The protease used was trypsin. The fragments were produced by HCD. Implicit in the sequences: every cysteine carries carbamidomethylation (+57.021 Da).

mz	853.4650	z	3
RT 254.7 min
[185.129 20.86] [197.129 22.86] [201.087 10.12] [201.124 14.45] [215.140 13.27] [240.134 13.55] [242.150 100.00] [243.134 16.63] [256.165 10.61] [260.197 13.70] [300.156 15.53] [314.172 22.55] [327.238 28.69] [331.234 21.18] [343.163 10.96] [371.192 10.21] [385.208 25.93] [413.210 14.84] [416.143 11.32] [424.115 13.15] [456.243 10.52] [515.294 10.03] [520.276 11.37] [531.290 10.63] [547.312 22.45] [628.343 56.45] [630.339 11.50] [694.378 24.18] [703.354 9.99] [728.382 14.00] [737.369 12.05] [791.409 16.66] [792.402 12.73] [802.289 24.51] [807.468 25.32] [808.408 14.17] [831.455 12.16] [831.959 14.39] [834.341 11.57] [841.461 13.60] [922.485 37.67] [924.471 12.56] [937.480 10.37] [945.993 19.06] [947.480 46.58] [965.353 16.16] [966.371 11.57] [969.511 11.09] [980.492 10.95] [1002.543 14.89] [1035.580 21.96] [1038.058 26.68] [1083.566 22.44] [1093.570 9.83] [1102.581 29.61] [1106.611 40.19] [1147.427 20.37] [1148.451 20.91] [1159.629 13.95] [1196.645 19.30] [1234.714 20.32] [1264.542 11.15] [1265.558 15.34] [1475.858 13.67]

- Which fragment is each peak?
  [(242.150, "b3"), (256.165, "internal AAI"), (260.197, "y2"), (300.156, "internal GEL"), (314.172, "internal AIE"), (331.234, "y3"), (343.163, "internal LND"), (371.192, "internal ELQ"), (385.208, "internal AAIE"), (416.143, "internal NDGE"), (547.312, "y5"), (694.378, "y6"), (807.468, "y7"), (831.455, "y15 2+"), (831.959, "y15 2+ isotope"), (922.485, "y8"), (937.480, "b10-NH3"), (945.993, "y17 2+"), (1002.543, "y18 2+"), (1035.580, "y9"), (1038.058, "y19 2+"), (1093.570, "y20-H2O 2+"), (1102.581, "y20 2+"), (1106.611, "y10"), (1234.714, "y11"), (1475.858, "y13")]

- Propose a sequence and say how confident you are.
  VAAIEALNDGELQKAIDLFTDAIK [99%]

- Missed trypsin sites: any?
  1 missed: after K14.

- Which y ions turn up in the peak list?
  y2, y3, y5, y6, y7, y8, y9, y10, y11, y13, y15, y17, y18, y19 and y20.

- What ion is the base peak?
  m/z 242.150 corresponds to b3, i.e. the first 3 residues (VAA), charge 1+.

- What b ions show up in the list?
  b3.